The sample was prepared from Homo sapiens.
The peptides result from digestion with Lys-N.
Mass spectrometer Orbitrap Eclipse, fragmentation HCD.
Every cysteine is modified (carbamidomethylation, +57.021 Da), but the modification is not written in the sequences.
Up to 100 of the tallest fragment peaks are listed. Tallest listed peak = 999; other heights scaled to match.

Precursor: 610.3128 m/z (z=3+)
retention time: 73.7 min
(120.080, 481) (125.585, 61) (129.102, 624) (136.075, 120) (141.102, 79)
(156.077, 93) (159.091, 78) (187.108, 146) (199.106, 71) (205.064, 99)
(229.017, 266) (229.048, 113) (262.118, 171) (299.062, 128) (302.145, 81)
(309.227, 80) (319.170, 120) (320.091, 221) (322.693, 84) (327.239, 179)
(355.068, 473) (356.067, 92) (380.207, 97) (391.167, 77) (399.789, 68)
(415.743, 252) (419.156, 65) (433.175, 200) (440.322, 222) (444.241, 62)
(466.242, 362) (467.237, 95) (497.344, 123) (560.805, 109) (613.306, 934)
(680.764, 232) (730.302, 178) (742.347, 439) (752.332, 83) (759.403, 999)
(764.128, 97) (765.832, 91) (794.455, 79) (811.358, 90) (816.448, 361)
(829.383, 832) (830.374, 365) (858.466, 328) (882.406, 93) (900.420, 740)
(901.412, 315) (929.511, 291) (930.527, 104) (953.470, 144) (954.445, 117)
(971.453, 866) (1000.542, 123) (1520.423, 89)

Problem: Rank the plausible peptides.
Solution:
1. KVVIGM[Oxidation]DVAASEFFRSG	0.99

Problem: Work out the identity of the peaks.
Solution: 120.080 -> imm F; 205.064 -> internal GM[Oxidation]; 302.145 -> y3-NH3+; 309.227 -> b3-H2O+; 319.170 -> y3+; 320.091 -> internal GM[Oxidation]D; 322.693 -> b6++; 327.239 -> b3+; 380.207 -> b7++; 419.156 -> internal GM[Oxidation]DV; 433.175 -> internal IGM[Oxidation]D; 440.322 -> b4+; 466.242 -> y4+; 497.344 -> b5+; 613.306 -> y5+; 742.347 -> y6+; 759.403 -> b7+; 811.358 -> y7-H2O+; 829.383 -> y7+; 858.466 -> b8+; 882.406 -> y8-H2O+; 900.420 -> y8+; 929.511 -> b9+; 971.453 -> y9+; 1000.542 -> b10+

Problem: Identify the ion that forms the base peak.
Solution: Peak m/z 759.403 -> b7+: the first 7 residues (KVVIGMD), charge 1+.

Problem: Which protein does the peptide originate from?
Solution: Alpha-enolase (ENO1, P06733), residues 239 to 255.

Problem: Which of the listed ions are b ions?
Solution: b3, b4, b5, b6, b7, b8, b9 and b10.

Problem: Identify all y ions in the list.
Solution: y3, y4, y5, y6, y7, y8 and y9.